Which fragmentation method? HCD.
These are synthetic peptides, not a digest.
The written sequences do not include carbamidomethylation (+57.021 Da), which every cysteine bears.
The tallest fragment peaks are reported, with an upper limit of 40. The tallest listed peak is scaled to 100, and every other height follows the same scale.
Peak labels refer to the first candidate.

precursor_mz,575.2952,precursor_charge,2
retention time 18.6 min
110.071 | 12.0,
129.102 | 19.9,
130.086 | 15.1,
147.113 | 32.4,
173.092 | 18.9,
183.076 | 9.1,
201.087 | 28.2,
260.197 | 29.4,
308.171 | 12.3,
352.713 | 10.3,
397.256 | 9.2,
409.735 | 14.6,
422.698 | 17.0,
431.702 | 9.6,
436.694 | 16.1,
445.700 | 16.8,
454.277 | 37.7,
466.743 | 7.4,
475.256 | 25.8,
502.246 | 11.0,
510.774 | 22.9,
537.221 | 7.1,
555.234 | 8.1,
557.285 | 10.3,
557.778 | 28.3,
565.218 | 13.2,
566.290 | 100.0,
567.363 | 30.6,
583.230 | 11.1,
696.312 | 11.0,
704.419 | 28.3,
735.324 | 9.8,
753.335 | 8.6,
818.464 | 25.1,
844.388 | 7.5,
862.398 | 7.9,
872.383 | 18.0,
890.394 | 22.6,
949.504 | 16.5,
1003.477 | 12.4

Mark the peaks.
y1 +K: 147.11
y2 +L: 260.20
y3 +H: 397.26
y4 +G: 454.28
y5 +L: 567.36
y6 +H: 704.42
y6++: 352.71
y7 +N: 818.46
y7++: 409.74
y8 +M: 949.50
y8++: 475.26
y9++ +A: 510.77
b2 +EA: 201.09
b5 +MNH: 583.23
b6 +L: 696.31
b7 +G: 753.34
b8 +H: 890.39
b8++: 445.70
b9 +L: 1003.48
b9++: 502.25
y1-H2O: 129.10
y1-NH3: 130.09
y8-NH3++: 466.74
b2-H2O: 183.08
b5-H2O: 565.22
b7-H2O: 735.32
b8-H2O: 872.38
b8-H2O++: 436.69
a2: 173.09
a5: 555.23
a8: 862.40
precursor-H2O++: 566.29
internal HLG: 308.17
imm H: 110.07

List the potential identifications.
- EAMNHLGHLK, 0.99

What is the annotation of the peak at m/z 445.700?
mz=445.700; ion=b8++; description=the first 8 residues (EAMNHLGH), charge 2+

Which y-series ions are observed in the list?
y1, y2, y3, y4, y5, y6, y7, y8 and y9.

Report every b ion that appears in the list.
b2, b5, b6, b7, b8 and b9.

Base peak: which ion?
Peak m/z 566.290 -> precursor-H2O++: the whole peptide after loss of water.